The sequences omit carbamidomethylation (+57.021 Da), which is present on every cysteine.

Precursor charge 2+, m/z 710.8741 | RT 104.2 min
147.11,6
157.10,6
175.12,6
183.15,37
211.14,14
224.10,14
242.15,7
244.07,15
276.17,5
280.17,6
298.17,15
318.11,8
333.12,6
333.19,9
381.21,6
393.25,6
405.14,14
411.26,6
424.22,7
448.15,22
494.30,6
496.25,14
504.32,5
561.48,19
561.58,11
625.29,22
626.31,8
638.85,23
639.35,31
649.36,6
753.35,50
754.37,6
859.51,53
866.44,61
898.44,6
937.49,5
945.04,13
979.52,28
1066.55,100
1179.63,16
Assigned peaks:
175.12: y(1) +R
276.17: y(2) +T
333.19: y(3) +G
496.25: y(4) +Y
625.29: y(5) +E
753.35: y(6) +Q
866.44: y(7) +L
979.52: y(8) +L
1066.55: y(9) +S
1179.63: y(10) +I
638.85: y(11)²⁺ +P
224.10: b(2)-H2O
424.22: b(4)-H2O
183.15: internal PI-CO
211.14: internal PI
242.15: internal LQ
280.17: internal PIS-H2O
298.17: internal PIS
411.26: internal PISL
Possible identities: {"[Carbamyl]-TPISLLQEYGTR": 0.99}
Chemical formula: C62H101N17O21; Calculated monoisotopic mass: 1419.7358 Da; Error: -1.5 ppm; Explained intensity: 63%; Bond coverage: 11 of 11; From protein: RISC-loading complex subunit TARBP2 (TARBP2, Q15633); Residues: 30-41; Taxon: Homo sapiens; Precursor neutral mass: 1419.734 Da; Residues whose order the peaks leave open: none

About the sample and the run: This sample is of Homo sapiens origin. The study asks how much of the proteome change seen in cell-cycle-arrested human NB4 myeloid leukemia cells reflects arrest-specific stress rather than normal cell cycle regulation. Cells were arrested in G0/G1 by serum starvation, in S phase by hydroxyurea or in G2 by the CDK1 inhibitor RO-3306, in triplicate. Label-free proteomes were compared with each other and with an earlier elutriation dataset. The peptides come from proteins digested with trypsin. Fragmentation | HCD.